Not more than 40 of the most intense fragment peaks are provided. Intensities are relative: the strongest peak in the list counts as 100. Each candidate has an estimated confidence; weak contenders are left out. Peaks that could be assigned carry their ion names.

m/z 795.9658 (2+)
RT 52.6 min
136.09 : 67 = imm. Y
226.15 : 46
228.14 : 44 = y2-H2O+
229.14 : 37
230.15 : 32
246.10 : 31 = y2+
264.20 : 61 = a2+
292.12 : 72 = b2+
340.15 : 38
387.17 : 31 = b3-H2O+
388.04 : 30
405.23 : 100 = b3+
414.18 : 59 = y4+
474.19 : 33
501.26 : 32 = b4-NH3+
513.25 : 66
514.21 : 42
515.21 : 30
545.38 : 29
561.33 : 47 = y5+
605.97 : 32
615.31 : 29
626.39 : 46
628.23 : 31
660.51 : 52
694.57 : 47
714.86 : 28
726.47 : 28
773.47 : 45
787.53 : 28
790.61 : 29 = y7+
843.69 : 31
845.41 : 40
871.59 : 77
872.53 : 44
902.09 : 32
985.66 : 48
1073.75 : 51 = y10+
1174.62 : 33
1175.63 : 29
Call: QYLIGLITKFPAQV [very high, 99%]
Modifications: none
Precursor error: -0.7 ppm
Intensity explained: 37%
Cleavages seen: 7 of 13
Protein's organism: Ruminiclostridium cellulolyticum
Measured neutral mass: 1589.917 Da
Order not fixed by the main ion series: Q1-Y2, G5-I7, T8-K9, P11-A12, Q13-V14

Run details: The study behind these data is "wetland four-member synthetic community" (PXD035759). Protease used: trypsin. Precursors were fragmented using HCD; instrument: LTQ Orbitrap Elite. Expect fragment mass errors of up to 0.5 m/z.